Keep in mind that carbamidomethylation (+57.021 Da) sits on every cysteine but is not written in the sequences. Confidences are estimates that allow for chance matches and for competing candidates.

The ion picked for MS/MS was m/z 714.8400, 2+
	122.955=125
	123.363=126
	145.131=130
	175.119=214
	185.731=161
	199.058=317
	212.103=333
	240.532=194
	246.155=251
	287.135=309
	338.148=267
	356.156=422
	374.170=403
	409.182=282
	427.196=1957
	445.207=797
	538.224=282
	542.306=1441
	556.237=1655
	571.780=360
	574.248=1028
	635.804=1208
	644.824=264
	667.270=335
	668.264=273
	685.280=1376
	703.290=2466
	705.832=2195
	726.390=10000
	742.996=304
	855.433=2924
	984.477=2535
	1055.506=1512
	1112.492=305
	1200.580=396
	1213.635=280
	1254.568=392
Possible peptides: {"GTAGSAEEPSPQAAR": "very high, 99%"}
Monoisotopic mass: 1427.6641 Da | Intensity explained: 90% | Bonds covered: 10 of 14 | Source protein: Suppressor of cytokine signaling 2 (SOCS2, O14508) | Position in protein: 21-35 | Species: Homo sapiens | Neutral mass: 1427.665 Da | Residues whose order the peaks leave open: G1-T2, A3-G4, P9-S10, P11-Q12
Fragment ions:
	122.955=125 none
	123.363=126 none
	145.131=130 none
	175.119=214 y1
	185.731=161 none
	199.058=317 none
	212.103=333 b3-H2O
	240.532=194 none
	246.155=251 y2
	287.135=309 b4
	338.148=267 none
	356.156=422 b5-H2O
	374.170=403 b5
	409.182=282 none
	427.196=1957 b6-H2O
	445.207=797 b6
	538.224=282 none
	542.306=1441 y5
	556.237=1655 b7-H2O
	571.780=360 y11(2+)
	574.248=1028 b7
	635.804=1208 y13(2+)
	644.824=264 none
	667.270=335 none
	668.264=273 none
	685.280=1376 b8-H2O
	703.290=2466 b8
	705.832=2195 precursor-H2O(2+)
	726.390=10000 y7
	742.996=304 none
	855.433=2924 y8
	984.477=2535 y9
	1055.506=1512 y10
	1112.492=305 b12
	1200.580=396 none
	1213.635=280 none
	1254.568=392 b14

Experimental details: The sample analysed here came from Homo sapiens. Fragmentation mode: HCD.